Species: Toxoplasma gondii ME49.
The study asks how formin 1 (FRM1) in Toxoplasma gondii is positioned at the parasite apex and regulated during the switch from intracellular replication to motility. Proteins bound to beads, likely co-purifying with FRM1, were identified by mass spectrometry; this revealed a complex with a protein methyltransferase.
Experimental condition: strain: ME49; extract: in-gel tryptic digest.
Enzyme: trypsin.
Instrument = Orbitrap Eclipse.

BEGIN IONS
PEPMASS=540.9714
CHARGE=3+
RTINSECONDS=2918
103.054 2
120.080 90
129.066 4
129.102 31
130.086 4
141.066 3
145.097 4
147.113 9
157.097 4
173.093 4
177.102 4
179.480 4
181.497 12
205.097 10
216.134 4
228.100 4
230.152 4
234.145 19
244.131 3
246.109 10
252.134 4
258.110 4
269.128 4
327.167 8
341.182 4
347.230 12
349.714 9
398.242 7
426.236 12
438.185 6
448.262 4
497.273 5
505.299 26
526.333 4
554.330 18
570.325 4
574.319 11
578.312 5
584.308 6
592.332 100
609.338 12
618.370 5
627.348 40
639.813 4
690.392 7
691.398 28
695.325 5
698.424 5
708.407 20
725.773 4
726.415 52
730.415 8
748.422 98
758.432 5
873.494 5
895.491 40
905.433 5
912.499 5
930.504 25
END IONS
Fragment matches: F immonium at 120.080; int(AG) at 129.066; y1-18 at 129.102; y1-17 at 130.086; a2 at 145.097; y1 at 147.113; int(GV) at 157.097; b2 at 173.093; int(FG-28) at 177.102; int(FG) at 205.097; y2-18 at 216.134; int(SGT-18) at 228.100; int(TK) at 230.152; y2 at 234.145; int(GVS) at 244.131; int(SGT) at 246.109; int(PTAG) at 327.167; y3 at 347.230; b4 at 398.242; int(PTAGV) at 426.236; y5 at 505.299; b6 at 570.325; y6-18 at 574.319; b13-18^2 at 578.312; y6 at 592.332; b7-18 at 609.338; b7 at 627.348; y7 at 691.398; a8 at 698.424; b8-18 at 708.407; b8 at 726.415; y8-18 at 730.415; y8 at 748.422; b9 at 873.494; y9 at 895.491; b10-18 at 912.499; b10 at 930.504
Candidate: ATKPTAGVFGVSGTLSK
Certainty: 99%
PTMs: none
Elemental formula: C72H121N19O23
Error: +2.5 ppm
Matched intensity: 86%
Bond coverage: 12 of 16
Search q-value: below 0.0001
From protein: Kinesin heavy chain, putative (TGME49_273560, A0A125YU28)
Location: 517-533
Species: Toxoplasma gondii
Measured neutral mass: 1619.892 Da
Order taken from the database: A1-T2, K3-P4, T5-A6, G13-T14